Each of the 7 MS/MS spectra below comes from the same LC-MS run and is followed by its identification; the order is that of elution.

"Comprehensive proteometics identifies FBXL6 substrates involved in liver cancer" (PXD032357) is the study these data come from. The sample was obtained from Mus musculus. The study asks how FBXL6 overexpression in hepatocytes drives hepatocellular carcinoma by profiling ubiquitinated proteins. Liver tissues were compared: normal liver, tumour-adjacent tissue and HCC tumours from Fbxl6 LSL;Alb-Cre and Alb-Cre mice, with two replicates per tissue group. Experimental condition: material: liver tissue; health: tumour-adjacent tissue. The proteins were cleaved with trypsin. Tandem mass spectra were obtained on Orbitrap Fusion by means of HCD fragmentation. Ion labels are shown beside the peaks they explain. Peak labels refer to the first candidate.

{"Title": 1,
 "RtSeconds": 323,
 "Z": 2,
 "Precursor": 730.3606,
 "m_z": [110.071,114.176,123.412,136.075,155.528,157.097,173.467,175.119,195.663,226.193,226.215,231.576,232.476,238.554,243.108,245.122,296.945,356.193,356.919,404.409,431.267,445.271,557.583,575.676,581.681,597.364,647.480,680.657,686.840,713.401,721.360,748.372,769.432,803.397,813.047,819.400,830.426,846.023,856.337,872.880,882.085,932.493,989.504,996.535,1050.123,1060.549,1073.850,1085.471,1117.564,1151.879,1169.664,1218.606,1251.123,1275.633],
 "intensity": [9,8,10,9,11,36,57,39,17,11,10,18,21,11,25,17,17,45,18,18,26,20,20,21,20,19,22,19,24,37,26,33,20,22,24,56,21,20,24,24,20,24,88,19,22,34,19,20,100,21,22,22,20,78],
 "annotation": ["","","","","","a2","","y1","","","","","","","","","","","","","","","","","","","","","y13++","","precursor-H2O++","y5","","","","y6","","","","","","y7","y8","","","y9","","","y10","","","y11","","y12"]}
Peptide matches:
#1 SPGTGAGLAEK(gg)SDR (near certain)
Bond coverage: 10 of 13 | Residues the ladder does not order: E10-D13

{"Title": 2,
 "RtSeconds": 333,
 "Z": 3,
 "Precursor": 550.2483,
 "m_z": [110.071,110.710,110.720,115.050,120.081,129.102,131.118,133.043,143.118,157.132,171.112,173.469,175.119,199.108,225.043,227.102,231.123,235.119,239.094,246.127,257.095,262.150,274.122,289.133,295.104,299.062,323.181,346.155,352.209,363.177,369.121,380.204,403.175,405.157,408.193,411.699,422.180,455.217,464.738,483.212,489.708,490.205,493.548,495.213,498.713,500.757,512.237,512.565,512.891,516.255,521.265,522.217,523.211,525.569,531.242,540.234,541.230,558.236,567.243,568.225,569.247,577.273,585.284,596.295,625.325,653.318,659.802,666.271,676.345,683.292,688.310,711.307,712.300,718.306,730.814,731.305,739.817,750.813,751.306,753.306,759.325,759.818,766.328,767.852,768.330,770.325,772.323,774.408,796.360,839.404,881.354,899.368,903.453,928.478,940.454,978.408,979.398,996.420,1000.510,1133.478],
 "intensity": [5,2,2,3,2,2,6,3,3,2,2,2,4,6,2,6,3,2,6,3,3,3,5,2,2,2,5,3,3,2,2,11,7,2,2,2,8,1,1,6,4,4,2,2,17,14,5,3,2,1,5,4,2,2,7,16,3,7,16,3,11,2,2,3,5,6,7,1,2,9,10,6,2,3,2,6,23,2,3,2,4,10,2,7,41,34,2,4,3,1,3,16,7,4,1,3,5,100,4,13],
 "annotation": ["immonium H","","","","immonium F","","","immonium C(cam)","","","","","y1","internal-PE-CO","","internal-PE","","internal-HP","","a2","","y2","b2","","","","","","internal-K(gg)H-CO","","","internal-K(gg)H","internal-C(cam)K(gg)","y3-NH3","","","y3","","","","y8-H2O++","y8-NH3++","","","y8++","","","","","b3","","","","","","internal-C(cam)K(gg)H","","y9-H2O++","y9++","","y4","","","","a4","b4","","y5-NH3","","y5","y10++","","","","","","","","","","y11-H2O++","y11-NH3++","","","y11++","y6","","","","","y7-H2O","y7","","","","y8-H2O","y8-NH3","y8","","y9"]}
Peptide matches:
#1 IC(cam)K(gg)HPESNFC(cam)SR (near certain)
Bond coverage: 11 of 11 | Residues the ladder does not order: none

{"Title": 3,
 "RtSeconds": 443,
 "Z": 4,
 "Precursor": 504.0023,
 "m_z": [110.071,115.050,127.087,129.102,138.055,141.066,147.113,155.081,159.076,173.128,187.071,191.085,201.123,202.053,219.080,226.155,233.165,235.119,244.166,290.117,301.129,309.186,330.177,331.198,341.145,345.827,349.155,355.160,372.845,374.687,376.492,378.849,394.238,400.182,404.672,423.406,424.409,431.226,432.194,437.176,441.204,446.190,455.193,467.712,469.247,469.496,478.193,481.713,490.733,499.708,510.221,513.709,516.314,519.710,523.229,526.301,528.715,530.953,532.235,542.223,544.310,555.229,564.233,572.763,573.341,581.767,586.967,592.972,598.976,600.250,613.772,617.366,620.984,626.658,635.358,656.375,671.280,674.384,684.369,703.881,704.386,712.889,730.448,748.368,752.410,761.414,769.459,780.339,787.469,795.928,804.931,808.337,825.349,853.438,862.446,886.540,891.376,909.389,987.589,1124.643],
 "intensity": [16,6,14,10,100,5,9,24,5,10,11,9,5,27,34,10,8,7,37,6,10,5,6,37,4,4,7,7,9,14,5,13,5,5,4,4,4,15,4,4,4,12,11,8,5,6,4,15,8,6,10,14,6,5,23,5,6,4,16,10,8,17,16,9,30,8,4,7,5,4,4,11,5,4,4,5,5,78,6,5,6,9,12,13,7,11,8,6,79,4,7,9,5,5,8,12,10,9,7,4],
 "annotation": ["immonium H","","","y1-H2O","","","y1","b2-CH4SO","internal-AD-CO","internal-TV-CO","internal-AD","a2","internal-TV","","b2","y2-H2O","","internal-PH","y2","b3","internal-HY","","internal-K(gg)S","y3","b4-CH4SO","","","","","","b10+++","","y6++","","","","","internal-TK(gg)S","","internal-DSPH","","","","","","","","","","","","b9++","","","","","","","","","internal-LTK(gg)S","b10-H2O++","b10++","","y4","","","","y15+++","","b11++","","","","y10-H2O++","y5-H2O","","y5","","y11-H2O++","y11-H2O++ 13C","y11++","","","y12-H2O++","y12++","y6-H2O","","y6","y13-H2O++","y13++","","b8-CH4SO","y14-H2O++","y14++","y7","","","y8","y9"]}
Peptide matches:
#1 AM(ox)ADSPHYHTVLTK(gg)SPK (near certain)
Bond coverage: 14 of 16 | Residues the ladder does not order: A1-M2, H7-Y8

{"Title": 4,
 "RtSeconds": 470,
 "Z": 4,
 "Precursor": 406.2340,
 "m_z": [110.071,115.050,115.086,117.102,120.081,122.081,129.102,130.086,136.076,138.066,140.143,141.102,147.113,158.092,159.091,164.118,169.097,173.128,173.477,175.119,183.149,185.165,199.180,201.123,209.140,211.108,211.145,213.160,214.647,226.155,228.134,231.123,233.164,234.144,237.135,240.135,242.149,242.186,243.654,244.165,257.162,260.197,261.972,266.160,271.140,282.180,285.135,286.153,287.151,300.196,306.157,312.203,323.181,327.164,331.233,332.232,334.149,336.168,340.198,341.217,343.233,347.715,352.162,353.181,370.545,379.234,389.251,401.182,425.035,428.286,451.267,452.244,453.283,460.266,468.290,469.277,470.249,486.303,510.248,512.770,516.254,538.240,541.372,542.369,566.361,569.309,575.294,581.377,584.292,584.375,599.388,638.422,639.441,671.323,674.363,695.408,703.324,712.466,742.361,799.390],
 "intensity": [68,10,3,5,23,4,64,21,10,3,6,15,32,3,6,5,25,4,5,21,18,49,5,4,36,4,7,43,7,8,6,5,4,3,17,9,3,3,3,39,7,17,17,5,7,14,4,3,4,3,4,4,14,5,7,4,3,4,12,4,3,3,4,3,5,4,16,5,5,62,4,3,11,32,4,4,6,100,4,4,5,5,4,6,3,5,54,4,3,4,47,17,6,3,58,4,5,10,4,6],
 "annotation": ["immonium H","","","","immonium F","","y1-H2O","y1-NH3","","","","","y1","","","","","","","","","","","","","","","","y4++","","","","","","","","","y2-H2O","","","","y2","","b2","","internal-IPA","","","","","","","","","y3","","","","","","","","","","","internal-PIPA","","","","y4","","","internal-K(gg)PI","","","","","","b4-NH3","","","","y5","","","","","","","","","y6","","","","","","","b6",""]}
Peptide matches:
#1 KHFNSQK(gg)PIPAIK (near certain)
Bond coverage: 8 of 12 | Residues the ladder does not order: K1-H2, F3-Q6

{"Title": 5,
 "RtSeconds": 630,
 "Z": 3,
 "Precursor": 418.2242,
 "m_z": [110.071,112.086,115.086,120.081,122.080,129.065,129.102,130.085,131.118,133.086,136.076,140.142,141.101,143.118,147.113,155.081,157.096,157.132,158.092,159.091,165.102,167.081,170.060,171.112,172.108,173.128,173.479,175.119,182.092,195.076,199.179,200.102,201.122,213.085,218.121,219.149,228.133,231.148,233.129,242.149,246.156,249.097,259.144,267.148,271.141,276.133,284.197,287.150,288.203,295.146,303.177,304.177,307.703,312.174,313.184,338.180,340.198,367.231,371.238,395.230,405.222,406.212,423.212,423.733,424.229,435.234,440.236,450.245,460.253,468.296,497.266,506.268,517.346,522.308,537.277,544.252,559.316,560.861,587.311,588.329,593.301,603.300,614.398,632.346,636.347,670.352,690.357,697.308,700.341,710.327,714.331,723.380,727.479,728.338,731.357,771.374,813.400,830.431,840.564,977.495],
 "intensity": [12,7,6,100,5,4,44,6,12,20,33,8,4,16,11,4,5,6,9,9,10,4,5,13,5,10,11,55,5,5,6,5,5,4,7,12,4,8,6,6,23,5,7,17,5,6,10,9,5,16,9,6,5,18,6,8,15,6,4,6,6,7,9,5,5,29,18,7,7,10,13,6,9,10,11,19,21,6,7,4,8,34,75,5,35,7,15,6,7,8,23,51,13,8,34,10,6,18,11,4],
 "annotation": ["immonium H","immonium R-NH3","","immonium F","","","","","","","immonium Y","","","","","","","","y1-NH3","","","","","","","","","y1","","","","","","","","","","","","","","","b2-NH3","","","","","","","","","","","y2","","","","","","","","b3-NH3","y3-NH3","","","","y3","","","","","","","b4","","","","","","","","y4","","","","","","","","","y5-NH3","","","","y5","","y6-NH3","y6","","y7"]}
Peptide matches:
#1 KFFVQYQHR (near certain)
Bond coverage: 7 of 8 | Residues the ladder does not order: K1-F2

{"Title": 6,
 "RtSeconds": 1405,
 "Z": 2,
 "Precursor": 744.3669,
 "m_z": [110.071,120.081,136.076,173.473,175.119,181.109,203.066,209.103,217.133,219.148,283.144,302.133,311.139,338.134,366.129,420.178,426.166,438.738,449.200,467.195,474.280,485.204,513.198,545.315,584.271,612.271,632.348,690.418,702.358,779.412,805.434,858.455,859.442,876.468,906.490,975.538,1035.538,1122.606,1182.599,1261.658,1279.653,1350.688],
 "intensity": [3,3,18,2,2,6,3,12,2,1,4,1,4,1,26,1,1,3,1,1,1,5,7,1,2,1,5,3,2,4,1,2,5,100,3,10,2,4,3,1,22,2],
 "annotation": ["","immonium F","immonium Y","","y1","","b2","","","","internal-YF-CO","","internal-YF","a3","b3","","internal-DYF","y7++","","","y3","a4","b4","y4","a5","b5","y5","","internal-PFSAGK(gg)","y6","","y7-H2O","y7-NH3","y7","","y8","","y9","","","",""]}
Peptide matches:
#1 SDYFVPFSAGK(gg)R (near certain)
Bond coverage: 9 of 11 | Residues the ladder does not order: S1-D2, G10-K11

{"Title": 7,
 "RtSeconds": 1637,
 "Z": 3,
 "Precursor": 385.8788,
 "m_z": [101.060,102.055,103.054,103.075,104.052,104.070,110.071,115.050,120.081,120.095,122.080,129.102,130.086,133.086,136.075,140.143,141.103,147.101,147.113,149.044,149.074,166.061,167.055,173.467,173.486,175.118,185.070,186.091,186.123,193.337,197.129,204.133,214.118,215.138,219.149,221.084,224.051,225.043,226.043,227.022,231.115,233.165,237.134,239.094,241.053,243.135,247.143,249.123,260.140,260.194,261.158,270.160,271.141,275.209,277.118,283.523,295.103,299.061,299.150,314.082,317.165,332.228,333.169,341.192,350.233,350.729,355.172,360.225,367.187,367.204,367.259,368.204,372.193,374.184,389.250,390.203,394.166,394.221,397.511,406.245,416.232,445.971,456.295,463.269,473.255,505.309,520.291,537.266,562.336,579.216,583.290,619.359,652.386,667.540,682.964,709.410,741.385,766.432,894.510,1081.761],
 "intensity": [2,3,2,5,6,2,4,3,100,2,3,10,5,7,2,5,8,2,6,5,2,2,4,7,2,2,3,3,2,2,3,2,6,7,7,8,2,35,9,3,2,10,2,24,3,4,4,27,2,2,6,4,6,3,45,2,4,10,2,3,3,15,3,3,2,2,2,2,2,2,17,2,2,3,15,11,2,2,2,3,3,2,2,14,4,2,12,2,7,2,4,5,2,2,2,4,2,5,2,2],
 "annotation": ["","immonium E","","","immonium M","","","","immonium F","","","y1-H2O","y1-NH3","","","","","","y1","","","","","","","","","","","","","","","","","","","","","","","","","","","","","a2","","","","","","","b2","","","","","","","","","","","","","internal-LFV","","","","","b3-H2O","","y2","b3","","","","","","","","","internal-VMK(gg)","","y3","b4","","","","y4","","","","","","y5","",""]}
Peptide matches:
#1 FELFVMK(gg)K (near certain)
Bond coverage: 6 of 7 | Residues the ladder does not order: F1-E2